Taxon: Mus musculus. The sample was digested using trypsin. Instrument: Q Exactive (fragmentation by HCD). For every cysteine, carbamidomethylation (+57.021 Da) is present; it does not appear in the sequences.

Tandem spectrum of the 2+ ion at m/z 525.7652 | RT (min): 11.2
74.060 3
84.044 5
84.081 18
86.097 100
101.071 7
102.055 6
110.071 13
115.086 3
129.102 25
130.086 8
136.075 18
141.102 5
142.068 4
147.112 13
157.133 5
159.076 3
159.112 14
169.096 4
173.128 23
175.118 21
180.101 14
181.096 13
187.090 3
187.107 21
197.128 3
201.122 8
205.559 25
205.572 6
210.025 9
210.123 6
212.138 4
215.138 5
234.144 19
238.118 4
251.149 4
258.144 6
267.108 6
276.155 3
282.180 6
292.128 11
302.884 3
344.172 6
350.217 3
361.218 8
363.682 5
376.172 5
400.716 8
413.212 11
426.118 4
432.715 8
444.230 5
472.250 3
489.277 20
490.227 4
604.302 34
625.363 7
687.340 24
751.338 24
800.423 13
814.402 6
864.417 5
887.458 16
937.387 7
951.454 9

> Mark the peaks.
y_1 at 175.118, y_3 at 361.218, y_4 at 489.277, y_5 at 604.302, y_6 at 751.338, y_6(2+) at 376.172, y_7 at 864.417, y_7(2+) at 432.715, y_8 at 951.454, b_2 at 187.107, y_4-NH3 at 472.250, y_6-CH4SO at 687.340, y_6-CH4SO(2+) at 344.172, y_7-CH4SO at 800.423, y_7-CH4SO(2+) at 400.716, y_8-CH4SO at 887.458, b_2-H2O at 169.096, b_3-H2O at 282.180, a_2 at 159.112, imm. Q-NH3 at 84.044, imm. L/I at 86.097, imm. Q at 101.071

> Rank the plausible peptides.
VSLM[+15.9949]DQSVR - very high

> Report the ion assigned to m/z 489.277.
Assignment for m/z 489.277: y_4, i.e. the last 4 residues (QSVR), charge 1+.